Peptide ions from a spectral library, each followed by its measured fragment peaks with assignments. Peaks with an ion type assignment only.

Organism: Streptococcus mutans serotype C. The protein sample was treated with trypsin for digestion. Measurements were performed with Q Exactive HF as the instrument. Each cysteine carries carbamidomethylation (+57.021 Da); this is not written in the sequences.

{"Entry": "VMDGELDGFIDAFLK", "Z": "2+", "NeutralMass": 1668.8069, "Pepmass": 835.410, "masses": [120.0807, 129.1019, 130.0862, 147.1121, 173.0550, 187.0711, 201.1236, 203.1206, 219.0811, 229.1185, 231.1162, 243.1351, 247.0745, 260.1954, 284.0867, 286.1385, 300.1551, 302.0971, 304.0953, 320.1245, 334.1384, 346.1417, 403.1609, 407.2644, 415.1833, 433.1379, 433.2077, 447.2222, 478.3018, 532.2075, 593.3278, 706.4118, 853.4805, 910.4993, 1007.5166, 1025.5297, 1138.6119, 1267.6418, 1324.6790, 1439.7026, 1570.7471], "heights": [14, 14, 8, 18, 12, 14, 4, 100, 3, 5, 28, 3, 17, 24, 4, 4, 12, 52, 11, 10, 8, 14, 4, 24, 13, 19, 10, 4, 36, 9, 29, 24, 10, 69, 3, 73, 51, 4, 25, 43, 3], "label": ["imm. F", "y1-H2O", "y1-NH3", "y1", "int DG", "int GE", "int LD-CO", "a2", "int MD-CO", "int LD", "b2", "int EL", "int MD", "y2", "int DGE-H2O", "int LDG", "int GEL", "int DGE", "int MDG", "int DGF", "int DAF", "b3", "b4", "y3", "int DGEL", "int MDGE", "int LDGF", "int FIDA", "y4", "b5", "y5", "y6", "y7", "y8", "y9-H2O", "y9", "y10", "y11", "y12", "y13", "y14"]}
P(correct): 99%